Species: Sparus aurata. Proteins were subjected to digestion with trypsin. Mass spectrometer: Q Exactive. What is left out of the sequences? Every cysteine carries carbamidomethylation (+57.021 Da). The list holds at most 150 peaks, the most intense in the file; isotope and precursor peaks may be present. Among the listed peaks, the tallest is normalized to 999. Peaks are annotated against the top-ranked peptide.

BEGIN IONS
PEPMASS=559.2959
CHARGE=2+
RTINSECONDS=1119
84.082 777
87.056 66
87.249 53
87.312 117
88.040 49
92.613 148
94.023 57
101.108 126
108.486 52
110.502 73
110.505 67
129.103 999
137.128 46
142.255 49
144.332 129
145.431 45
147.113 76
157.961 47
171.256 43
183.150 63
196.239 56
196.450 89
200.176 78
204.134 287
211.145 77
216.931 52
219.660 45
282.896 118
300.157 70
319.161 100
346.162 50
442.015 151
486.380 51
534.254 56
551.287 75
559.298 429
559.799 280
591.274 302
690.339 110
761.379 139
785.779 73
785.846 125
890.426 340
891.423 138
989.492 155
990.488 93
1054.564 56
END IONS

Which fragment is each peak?
| m/z | ion |
|---|---|
| 147.113 | y1 +K |
| 204.134 | y2 +G |
| 319.161 | y3 +D |
| 534.254 | y5 +SQ |
| 591.274 | y6 +G |
| 690.339 | y7 +V |
| 761.379 | y8 +A |
| 890.426 | y9 +E |
| 989.492 | y10 +V |
| 129.103 | y1-H2O |
| 211.145 | b2-NH3 |
| 101.108 | a1 |
| 200.176 | a2 |
| 559.298 | precursor++ |
| 300.157 | int(VEA) |
| 84.082 | immonium K-NH3 |
| 88.040 | immonium D |
| 559.799 | precursor++ isotope |
| 891.423 | y9 isotope |
| 990.488 | y10 isotope |

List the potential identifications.
KVEAVGSQDGK
Match probability: 0.99
Lower-ranked matches: none close

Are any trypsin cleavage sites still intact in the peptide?
The number of missed sites is 1: after K1.

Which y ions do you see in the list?
y1, y2, y3, y5, y6, y7, y8, y9 and y10.

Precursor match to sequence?
The error is -0.2 ppm relative to the theoretical m/z of 559.2960.